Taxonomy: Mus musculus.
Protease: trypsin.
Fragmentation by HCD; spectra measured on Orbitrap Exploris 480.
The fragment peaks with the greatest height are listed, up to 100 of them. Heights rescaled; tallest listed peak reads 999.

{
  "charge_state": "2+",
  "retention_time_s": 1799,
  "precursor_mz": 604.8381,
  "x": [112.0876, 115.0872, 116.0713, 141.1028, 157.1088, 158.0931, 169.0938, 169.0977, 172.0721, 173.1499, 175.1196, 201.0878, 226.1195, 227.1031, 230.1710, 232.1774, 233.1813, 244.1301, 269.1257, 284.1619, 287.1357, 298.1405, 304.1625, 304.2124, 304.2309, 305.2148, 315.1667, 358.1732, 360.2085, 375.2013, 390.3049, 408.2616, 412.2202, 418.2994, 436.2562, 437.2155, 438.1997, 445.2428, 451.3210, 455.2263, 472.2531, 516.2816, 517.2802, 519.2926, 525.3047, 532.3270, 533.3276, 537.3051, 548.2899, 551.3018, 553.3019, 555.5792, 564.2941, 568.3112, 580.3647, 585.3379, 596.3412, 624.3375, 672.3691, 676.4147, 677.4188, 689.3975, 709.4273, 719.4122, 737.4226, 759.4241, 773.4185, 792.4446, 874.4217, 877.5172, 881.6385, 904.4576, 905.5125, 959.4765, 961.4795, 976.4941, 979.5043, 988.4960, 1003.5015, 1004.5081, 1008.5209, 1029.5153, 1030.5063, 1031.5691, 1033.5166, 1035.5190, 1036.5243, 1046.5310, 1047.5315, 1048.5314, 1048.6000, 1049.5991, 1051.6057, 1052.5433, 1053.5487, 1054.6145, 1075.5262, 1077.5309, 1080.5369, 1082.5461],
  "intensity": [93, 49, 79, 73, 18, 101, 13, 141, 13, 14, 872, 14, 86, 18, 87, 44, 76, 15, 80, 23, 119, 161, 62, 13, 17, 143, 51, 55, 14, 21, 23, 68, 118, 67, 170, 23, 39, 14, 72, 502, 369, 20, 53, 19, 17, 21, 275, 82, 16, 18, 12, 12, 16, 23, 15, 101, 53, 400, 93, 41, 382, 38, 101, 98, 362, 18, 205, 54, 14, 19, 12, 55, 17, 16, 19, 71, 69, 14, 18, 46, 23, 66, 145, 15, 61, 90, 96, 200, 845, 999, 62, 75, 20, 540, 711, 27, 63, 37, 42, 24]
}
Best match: [+304.2071]-MTSLPAER
Confidence: confident
Modified residues: a TMTpro tag on the N-terminus
Molecular formula: C45[13C]7H90N12[15N]2O16S
Bonds covered: 7 of 7
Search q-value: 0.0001
Species: Mus musculus
Neutral mass: 1207.662 Da
Peaks accounted for: 112.0876 immonium R-NH3, 157.1088 y1-H2O, 158.0931 y1-NH3, 175.1196 y1, 287.1357 y2-NH3, 298.1405 int PAE, 304.1625 y2, 305.2148 intact tag, 358.1732 y3-NH3, 375.2013 y3, 408.2616 a1, 436.2562 b1, 455.2263 y4-NH3, 472.2531 y4, 519.2926 b2-H2O, 537.3051 b2, 568.3112 y5-NH3, 585.3379 y5, 596.3412 a3, 624.3375 b3, 672.3691 y6, 709.4273 a4, 719.4122 b4-H2O, 737.4226 b4, 773.4185 y7, 877.5172 a6, 905.5125 b6